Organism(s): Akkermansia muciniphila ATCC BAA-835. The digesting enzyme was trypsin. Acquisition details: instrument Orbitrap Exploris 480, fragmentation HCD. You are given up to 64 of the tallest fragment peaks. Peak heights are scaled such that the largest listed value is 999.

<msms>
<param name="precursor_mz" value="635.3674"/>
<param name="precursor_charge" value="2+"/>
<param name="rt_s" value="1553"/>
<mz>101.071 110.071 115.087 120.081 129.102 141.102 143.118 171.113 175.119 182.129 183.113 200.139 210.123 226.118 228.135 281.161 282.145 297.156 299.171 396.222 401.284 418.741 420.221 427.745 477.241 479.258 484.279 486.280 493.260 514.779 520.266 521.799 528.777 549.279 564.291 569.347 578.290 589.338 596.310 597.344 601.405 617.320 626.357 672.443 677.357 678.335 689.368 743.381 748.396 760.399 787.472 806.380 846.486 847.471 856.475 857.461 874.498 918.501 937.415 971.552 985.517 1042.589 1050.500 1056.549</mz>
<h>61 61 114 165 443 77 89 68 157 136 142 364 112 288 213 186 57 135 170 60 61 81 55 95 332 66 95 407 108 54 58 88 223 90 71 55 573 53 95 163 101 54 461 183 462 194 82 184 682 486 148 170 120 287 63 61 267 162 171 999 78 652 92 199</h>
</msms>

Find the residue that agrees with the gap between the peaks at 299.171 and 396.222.
The separation is 97.051, consistent with proline (P) at residue mass 97.053.

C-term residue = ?
Arginine, symbol R.

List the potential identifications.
{"QVAPSDATVLIR": "fairly high"}

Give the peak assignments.
175.119: y1
401.284: y3
601.405: y5
672.443: y6
787.472: y7
874.498: y8
971.552: y9
486.280: y9++
1042.589: y10
521.799: y10++
228.135: b2
299.171: b3
396.222: b4
210.123: b2-H2O
281.161: b3-H2O
282.145: b3-NH3
101.071: a1
200.139: a2
626.357: p-H2O++